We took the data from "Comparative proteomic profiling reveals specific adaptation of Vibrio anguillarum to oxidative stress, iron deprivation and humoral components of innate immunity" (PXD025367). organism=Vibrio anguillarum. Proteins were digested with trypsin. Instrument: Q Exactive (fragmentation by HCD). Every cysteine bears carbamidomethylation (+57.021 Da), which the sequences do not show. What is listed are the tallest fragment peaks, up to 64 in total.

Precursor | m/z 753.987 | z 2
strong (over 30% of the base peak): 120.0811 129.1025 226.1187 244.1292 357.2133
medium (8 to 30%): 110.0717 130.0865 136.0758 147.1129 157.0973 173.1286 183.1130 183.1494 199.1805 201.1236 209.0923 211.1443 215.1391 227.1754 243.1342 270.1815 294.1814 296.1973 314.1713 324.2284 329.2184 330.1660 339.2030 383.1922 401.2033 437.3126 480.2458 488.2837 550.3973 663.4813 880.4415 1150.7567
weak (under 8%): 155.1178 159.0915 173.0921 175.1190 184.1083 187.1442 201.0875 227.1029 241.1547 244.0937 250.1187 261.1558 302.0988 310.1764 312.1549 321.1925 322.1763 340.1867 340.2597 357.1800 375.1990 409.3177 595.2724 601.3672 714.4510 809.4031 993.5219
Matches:
- DKIPILIIILNNK (confident)
Monoisotopic mass: 1505.9545 Da; Explained intensity: 47%; Backbone bonds with an ion: 8 of 12; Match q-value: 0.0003; Order not shown by the fragments: D1-K2, P4-I7
Matched peaks:
| m/z | ion |
|---|---|
| 147.11 | y1 +K |
| 261.16 | y2 +N |
| 375.20 | y3 +N |
| 488.28 | y4 +L |
| 601.37 | y5 +I |
| 714.45 | y6 +I |
| 1150.76 | y10 |
| 244.13 | b2 +DK |
| 357.21 | b3 +I |
| 129.10 | y1-18 |
| 130.09 | y1-17 |
| 226.12 | b2-18 |
| 227.10 | b2-17 |
| 339.20 | b3-18 |
| 340.19 | b3-17 |
| 329.22 | a3 |
| 324.23 | internal IPI |
| 340.26 | internal ILI |
| 437.31 | internal IPIL |
| 550.40 | internal PILII |
| 663.48 | internal PILIII |
Looks chimeric with: LSIEALATLDGEFK (2+, m/z 753.91): b2 201.12, y2 294.18, y4 480.25, y5 595.27, y7 809.40, y8 880.44, y9 993.52